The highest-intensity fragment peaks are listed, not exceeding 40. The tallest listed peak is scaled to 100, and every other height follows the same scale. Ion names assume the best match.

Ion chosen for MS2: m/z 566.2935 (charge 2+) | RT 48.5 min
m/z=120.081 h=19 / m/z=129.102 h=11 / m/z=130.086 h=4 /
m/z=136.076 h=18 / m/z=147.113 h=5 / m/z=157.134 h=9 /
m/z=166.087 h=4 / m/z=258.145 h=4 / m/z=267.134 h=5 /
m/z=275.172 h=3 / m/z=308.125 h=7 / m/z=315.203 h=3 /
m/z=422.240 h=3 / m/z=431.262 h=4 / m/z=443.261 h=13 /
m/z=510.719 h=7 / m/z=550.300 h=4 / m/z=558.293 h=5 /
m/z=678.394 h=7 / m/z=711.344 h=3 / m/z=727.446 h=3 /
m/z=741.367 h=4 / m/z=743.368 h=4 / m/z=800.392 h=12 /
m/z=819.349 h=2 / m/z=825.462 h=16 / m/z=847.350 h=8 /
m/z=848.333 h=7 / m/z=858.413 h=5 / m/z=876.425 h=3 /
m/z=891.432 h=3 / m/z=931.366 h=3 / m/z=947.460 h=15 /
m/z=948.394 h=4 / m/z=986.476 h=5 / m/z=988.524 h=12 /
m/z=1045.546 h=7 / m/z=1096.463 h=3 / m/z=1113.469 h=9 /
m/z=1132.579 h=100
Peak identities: 120.081 immonium F, 947.460 y9, 443.261 y4, 800.392 y8, 129.102 y1-H2O, 157.134 a2, 558.293 y5, 147.113 y1, 130.086 y1-NH3, 258.145 y2-NH3, 743.368 y7, 275.172 y2
Top hit: AIFGNADPAQK - 99%
Theoretical neutral mass: 1130.5720 Da
Precursor mass error: +0.4 ppm
Matched intensity: 29%
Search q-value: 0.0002
Protein: Tectonic-3 (TCTN3, Q6NUS6)
Organism: Homo sapiens

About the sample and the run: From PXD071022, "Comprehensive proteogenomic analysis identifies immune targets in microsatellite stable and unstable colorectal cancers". The specimen is from Homo sapiens. Conditions of this sample: material: primary tumor tissue (colon); clinical group: colorectal adenocarcinoma; extract: HLA class I peptides (W6/32 immunoprecipitation). No protease step here; the peptides were measured undigested. Spectra from Orbitrap Ascend.